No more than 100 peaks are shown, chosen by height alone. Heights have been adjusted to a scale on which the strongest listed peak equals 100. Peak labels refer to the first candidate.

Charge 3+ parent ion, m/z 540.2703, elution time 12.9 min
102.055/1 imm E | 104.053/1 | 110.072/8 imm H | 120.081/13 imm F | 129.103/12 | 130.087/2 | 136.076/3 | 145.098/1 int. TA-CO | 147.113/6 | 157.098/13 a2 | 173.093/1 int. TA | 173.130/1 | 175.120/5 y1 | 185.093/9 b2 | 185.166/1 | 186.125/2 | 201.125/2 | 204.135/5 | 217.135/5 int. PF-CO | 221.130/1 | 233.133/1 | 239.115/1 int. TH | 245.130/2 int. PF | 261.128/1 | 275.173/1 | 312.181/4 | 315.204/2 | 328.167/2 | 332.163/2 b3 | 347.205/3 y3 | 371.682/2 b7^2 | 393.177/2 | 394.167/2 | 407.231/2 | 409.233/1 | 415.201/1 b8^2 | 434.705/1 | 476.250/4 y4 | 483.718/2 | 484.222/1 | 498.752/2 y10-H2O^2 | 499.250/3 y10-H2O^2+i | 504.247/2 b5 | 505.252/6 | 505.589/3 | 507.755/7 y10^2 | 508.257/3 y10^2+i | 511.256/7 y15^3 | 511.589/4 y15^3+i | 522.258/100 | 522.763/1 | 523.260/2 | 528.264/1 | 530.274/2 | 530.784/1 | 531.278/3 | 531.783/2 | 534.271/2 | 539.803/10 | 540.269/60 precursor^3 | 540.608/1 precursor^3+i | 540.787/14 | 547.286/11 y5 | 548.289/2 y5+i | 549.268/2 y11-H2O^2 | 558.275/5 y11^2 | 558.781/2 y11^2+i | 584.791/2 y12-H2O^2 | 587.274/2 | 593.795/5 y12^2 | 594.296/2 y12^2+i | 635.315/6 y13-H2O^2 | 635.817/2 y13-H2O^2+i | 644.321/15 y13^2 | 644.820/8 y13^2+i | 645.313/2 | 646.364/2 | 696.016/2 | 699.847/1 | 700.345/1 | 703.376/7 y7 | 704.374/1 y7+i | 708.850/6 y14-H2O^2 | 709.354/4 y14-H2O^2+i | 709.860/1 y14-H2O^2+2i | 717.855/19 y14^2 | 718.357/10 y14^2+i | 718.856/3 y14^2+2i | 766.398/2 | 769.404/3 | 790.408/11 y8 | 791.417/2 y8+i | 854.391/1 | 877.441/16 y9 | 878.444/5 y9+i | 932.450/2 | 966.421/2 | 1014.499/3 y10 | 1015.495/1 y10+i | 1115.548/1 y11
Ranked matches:
1. SPFTATHSSGVAETAR, probability 99%
Modified residues: none; Molecular formula: C68H107N21O25; Calculated monoisotopic mass: 1617.7747 Da; Error: +8.9 ppm; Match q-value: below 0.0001; From protein: HD domain protein (DVU_0972, Q72DF7); Location: 224-239; Precursor neutral mass: 1617.789 Da

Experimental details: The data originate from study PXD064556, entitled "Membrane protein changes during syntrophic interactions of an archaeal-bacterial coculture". Organisms in this study: Nitratidesulfovibrio vulgaris str. Hildenborough and Methanococcus maripaludis S2. The sample: material: whole cells; medium: CCMA medium, anaerobic, 37 °C; time: stationary phase. Digested with trypsin. Run on Orbitrap Exploris 480, fragmented with HCD.